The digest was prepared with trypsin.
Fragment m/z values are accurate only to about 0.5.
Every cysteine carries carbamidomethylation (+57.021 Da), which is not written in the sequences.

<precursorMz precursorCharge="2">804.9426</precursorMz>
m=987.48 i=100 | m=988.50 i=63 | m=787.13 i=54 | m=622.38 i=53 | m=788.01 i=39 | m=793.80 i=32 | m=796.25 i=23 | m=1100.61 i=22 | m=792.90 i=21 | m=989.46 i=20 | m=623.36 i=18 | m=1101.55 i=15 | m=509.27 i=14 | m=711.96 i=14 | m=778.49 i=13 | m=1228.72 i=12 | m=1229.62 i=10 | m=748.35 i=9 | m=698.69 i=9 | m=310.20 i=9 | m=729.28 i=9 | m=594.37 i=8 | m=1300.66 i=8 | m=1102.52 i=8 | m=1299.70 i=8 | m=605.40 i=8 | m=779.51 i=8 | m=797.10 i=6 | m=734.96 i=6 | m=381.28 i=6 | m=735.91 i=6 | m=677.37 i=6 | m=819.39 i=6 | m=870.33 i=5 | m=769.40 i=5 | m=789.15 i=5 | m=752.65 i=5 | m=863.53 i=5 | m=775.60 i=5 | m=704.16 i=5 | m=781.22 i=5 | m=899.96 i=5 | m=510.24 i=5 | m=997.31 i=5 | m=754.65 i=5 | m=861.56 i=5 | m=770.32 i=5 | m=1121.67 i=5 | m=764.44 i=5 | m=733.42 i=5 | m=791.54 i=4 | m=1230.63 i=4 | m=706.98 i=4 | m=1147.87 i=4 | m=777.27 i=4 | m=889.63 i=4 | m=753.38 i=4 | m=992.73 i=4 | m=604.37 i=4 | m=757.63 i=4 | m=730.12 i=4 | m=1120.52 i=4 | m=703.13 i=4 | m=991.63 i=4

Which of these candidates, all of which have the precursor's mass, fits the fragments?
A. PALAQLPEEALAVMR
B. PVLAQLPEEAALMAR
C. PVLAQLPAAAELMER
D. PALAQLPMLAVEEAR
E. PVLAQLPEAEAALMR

Answer C: PVLAQLPAAAELMER. b and y ions matched: 2 for A, 9 for B, 13 for C, 2 for D and 9 for E.

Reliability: 99%
Assigned peaks:
ion	m/z
b3	310.20
b4	381.28
b5	509.27
b5 13C	510.24
a6	594.37
b6-H2O	604.37
b6-NH3	605.40
b6	622.38
b6 13C	623.36
y5	677.37
y13++	706.98
y6	748.35
p-H2O++	796.25
y7	819.39
b9	861.56
y9	987.48
y9 13C	988.50
y10	1100.61
y10 13C	1101.55
y11	1228.72
y11 13C	1229.62
y12	1299.70